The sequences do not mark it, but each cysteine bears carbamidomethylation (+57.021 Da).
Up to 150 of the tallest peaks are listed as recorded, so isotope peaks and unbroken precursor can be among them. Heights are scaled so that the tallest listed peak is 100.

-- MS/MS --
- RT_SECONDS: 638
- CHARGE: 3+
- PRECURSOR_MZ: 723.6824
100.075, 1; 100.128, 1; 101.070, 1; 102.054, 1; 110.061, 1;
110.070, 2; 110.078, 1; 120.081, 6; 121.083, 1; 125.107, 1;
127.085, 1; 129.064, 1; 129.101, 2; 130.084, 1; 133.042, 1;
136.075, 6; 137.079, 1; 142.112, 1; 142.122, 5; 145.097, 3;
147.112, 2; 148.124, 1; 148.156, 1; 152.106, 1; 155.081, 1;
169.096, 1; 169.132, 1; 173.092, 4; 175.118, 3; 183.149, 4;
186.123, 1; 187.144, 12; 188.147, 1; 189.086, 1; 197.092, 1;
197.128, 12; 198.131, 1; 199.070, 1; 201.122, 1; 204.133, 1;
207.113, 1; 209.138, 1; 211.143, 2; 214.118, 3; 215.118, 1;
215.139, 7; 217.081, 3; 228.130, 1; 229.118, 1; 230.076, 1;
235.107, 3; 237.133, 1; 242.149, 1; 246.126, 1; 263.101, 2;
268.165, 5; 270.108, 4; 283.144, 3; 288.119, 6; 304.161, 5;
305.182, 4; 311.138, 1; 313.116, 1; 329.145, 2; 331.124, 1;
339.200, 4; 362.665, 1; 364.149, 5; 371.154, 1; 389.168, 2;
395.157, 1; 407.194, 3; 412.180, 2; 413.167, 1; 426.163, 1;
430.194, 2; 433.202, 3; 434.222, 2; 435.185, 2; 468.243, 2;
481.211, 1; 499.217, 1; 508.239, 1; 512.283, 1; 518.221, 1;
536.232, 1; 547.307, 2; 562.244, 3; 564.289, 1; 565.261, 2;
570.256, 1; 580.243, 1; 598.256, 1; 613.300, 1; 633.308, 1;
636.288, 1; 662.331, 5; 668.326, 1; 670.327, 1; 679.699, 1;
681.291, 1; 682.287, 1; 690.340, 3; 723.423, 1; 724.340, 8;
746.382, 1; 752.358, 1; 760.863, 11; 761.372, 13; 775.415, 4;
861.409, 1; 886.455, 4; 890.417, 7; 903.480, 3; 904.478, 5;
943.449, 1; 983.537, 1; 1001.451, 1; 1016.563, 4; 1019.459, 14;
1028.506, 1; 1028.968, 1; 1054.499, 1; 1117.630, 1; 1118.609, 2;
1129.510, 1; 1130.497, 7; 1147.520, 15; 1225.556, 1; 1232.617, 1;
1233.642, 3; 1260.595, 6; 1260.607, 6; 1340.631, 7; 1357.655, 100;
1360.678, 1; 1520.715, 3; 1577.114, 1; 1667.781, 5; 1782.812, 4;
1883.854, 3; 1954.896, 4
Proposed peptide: ITATDFYPLQEEAKEEER [confident]
Modifications: none | Molecular formula: C95H145N23O35 | Monoisotopic mass: 2168.0273 Da | Share of listed intensity explained: 72% | Bonds covered: 16 of 17 | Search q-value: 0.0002 | Observed mass: 2168.025 Da
Peaks accounted for: 175.12 -> y1 | 304.16 -> y2 | 433.20 -> y3 | 562.24 -> y4 | 690.34 -> y5 | 761.37 -> y6 | 890.42 -> y7 | 1019.46 -> y8 | 1147.52 -> y9 | 1260.61 -> y10 | 1357.66 -> y11 | 1520.72 -> y12 | 760.86 -> y12++ | 1667.78 -> y13 | 1782.81 -> y14 | 1883.85 -> y15 | 1954.90 -> y16 | 215.14 -> b2 | 1001.45 -> y8-H2O | 1129.51 -> y9-H2O | 1130.50 -> y9-NH3 | 565.26 -> y9-H2O++ | 1340.63 -> y11-NH3 | 670.33 -> y11-H2O++ | 197.13 -> b2-H2O | 268.17 -> b3-H2O | 187.14 -> a2 | 145.10 -> int TA-CO | 155.08 -> int TA-H2O | 173.09 -> int TA | 183.15 -> int PL-CO | 189.09 -> int TD-CO | 199.07 -> int TD-H2O | 211.14 -> int PL | 217.08 -> int TD | 235.11 -> int DF-CO | 242.15 -> int LQ | 263.10 -> int DF | 270.11 -> int ATD-H2O | 283.14 -> int FY-CO | 288.12 -> int ATD | 311.14 -> int FY | 339.20 -> int PLQ | 364.15 -> int TDF | 389.17 -> int TATD | 426.16 -> int DFY | 435.19 -> int ATDF | 468.24 -> int PLQE | 668.33 -> int PLQEEA | 101.07 -> Imm-Q | 102.05 -> Imm-E | 120.08 -> Imm-F | 136.08 -> Imm-Y | 121.08 -> Imm-F 13C | 137.08 -> Imm-Y 13C | 188.15 -> a2 13C | 198.13 -> b2-H2O 13C

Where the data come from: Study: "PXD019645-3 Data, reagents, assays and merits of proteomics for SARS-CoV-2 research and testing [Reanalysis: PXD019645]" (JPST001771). Sample details: material: cells. Enzyme: trypsin. Spectra from Orbitrap Fusion Lumos.